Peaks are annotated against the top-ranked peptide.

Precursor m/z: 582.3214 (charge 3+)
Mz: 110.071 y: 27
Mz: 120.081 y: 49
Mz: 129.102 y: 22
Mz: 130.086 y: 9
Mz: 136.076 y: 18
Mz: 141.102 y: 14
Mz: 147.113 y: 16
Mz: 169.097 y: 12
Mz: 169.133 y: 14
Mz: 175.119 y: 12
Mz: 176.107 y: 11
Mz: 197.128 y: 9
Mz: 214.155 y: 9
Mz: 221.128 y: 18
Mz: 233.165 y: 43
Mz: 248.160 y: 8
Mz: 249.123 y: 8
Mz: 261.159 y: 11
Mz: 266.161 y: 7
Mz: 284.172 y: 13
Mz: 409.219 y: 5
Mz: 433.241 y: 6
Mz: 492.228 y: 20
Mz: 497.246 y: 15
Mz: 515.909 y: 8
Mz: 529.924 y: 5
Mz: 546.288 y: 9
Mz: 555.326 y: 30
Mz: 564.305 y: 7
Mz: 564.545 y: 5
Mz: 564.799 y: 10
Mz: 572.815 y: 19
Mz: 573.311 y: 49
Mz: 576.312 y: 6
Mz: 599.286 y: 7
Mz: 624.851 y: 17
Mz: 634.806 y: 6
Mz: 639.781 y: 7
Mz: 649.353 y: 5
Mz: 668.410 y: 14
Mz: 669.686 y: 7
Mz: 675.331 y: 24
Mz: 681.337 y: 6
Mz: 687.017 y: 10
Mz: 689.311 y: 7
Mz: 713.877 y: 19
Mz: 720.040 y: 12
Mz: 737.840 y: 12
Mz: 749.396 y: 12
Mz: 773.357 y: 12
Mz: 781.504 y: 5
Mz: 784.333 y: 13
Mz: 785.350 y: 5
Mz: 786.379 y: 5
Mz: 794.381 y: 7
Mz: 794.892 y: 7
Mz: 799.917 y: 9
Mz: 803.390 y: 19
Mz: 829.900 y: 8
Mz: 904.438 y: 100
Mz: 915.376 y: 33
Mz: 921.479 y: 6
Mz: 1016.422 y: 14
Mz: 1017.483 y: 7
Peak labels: 129.10 [y1-H2O], 130.09 [y1-NH3], 136.08 [imm(Y)], 147.11 [y1], 248.16 [y2], 249.12 [b4²⁺], 497.25 [b4], 576.31 [precursor-H2O³⁺], 624.85 [y11²⁺], 649.35 [b11²⁺], 713.88 [b12²⁺], 749.40 [b13²⁺], 799.92 [b14²⁺]
Best hit: RPQDARPYSILEATK [fairly confident]
Molecular formula: C76H125N23O24; Calculated monoisotopic mass: 1743.9268 Da; Share of listed intensity explained: 17%; Bond coverage: 5 of 14; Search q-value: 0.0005; Organism: Akkermansia muciniphila; Neutral mass: 1743.942 Da; Order not fixed by the main ion series: R1-D4, A5-L11
Another precursor seems to contribute: FITQEEIER, 2+, precursor 582.80. Ions: 175.12 [y1], 261.16 [b2], 546.29 [y4], 675.33 [y5], 803.39 [y6], 904.44 [y7]

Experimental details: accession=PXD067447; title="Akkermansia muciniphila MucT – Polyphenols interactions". The biological material was derived from Akkermansia muciniphila ATCC BAA-835. Conditions of this sample: strain: MucT (ATCC BAA-835); material: cells; medium: basal medium; treatment: vehicle control; time: 21 h. The proteins were cleaved with trypsin. The instrument was Orbitrap Exploris 480, and the fragmentation method was HCD.